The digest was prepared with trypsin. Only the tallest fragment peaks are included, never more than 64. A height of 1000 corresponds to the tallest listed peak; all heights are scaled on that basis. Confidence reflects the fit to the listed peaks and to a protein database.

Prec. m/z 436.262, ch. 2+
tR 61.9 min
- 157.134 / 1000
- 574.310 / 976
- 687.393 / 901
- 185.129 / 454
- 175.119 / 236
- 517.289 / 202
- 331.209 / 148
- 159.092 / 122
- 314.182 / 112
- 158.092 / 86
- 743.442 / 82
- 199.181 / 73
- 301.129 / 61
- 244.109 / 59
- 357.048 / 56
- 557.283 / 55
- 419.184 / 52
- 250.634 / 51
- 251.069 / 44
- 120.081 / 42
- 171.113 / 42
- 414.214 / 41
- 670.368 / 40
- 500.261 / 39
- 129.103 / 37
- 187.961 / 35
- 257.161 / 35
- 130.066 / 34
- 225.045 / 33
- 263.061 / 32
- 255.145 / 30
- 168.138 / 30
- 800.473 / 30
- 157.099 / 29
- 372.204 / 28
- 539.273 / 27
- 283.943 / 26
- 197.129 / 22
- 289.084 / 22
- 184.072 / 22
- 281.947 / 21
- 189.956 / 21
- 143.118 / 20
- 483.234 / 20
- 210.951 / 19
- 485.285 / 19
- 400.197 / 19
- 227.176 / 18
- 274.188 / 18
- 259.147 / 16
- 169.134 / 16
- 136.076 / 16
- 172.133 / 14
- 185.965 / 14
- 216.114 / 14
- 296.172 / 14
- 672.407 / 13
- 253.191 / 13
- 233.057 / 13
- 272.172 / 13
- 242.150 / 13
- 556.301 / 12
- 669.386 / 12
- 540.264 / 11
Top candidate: ALLGWGVR (near certain)
Formula: C41H66N12O9
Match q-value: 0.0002
Peak annotations:
- 157.134 / 1000 a2
- 574.310 / 976 y5
- 687.393 / 901 y6
- 185.129 / 454 b2
- 175.119 / 236 y1
- 517.289 / 202 y4
- 331.209 / 148 y3
- 159.092 / 122 imm W
- 314.182 / 112 y3-NH3
- 158.092 / 86 y1-NH3
- 743.442 / 82 n/a
- 199.181 / 73 int LL-CO
- 301.129 / 61 int GWG
- 244.109 / 59 int GW
- 357.048 / 56 n/a
- 557.283 / 55 y5-NH3
- 419.184 / 52 n/a
- 250.634 / 51 y4-NH3++
- 251.069 / 44 n/a
- 120.081 / 42 n/a
- 171.113 / 42 int LG
- 414.214 / 41 int LGWG
- 670.368 / 40 y6-NH3
- 500.261 / 39 y4-NH3
- 129.103 / 37 int GV-CO
- 187.961 / 35 n/a
- 257.161 / 35 y2-NH3
- 130.066 / 34 n/a
- 225.045 / 33 n/a
- 263.061 / 32 n/a
- 255.145 / 30 n/a
- 168.138 / 30 n/a
- 800.473 / 30 y7
- 157.099 / 29 int GV
- 372.204 / 28 n/a
- 539.273 / 27 n/a
- 283.943 / 26 n/a
- 197.129 / 22 n/a
- 289.084 / 22 n/a
- 184.072 / 22 n/a
- 281.947 / 21 n/a
- 189.956 / 21 n/a
- 143.118 / 20 int LG-CO
- 483.234 / 20 n/a
- 210.951 / 19 n/a
- 485.285 / 19 n/a
- 400.197 / 19 int GWGV
- 227.176 / 18 int LL
- 274.188 / 18 y2
- 259.147 / 16 y4++
- 169.134 / 16 n/a
- 136.076 / 16 n/a
- 172.133 / 14 n/a
- 185.965 / 14 n/a
- 216.114 / 14 int GW-CO
- 296.172 / 14 n/a
- 672.407 / 13 n/a
- 253.191 / 13 n/a
- 233.057 / 13 n/a
- 272.172 / 13 n/a
- 242.150 / 13 n/a
- 556.301 / 12 n/a
- 669.386 / 12 n/a
- 540.264 / 11 n/a